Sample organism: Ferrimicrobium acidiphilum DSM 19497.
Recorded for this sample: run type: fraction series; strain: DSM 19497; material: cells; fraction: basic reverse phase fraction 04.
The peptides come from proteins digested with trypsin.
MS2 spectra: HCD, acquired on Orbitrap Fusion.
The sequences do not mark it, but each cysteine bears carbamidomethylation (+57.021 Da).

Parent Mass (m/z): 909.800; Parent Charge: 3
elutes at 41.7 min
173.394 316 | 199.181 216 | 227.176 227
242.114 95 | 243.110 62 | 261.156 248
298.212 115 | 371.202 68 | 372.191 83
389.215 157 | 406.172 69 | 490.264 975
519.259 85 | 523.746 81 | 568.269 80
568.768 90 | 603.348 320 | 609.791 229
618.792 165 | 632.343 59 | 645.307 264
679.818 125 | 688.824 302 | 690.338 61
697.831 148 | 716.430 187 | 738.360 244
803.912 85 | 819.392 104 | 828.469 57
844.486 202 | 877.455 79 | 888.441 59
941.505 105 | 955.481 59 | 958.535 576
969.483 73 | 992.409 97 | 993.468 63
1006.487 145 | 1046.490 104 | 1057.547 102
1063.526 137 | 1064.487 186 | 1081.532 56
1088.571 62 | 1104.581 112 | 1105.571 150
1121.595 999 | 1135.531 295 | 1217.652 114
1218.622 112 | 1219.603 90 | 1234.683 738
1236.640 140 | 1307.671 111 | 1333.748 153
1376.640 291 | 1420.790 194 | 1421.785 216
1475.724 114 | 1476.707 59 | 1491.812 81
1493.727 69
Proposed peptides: {"LIAYNDQ[Deamidated]SSAATASVLYNQLITQNK": "favoured", "LIAYN[Deamidated]DQSSAATASVLYNQLITQNK": "outside chance"}
Protein: Leucine-specific-binding protein (livK, A0A0D8FQH3)
Position in protein: 92-116
Assigned peaks for the first candidate: 261.156 = y(2); 389.215 = y(3); 490.264 = y(4); 603.348 = y(5); 716.430 = y(6); 844.486 = y(7); 958.535 = y(8); 1121.595 = y(9); 1234.683 = y(10); 1333.748 = y(11); 1420.790 = y(12); 1491.812 = y(13); 1307.671 = y(24)²⁺; 227.176 = b(2); 298.212 = b(3); 690.338 = b(6); 819.392 = b(7); 993.468 = b(9); 1064.487 = b(10); 1135.531 = b(11); 1493.727 = b(15); 371.202 = y(3)-H2O; 372.191 = y(3)-NH3; 941.505 = y(8)-NH3; 1104.581 = y(9)-NH3; 1217.652 = y(10)-NH3; 1046.490 = b(10)-H2O; 1376.640 = b(14)-H2O; 1475.724 = b(15)-H2O; 1476.707 = b(15)-NH3; 199.181 = a(2); 243.110 = internal NQ; 406.172 = internal YNQ; 519.259 = internal LYNQ; 1421.785 = y(12) 13C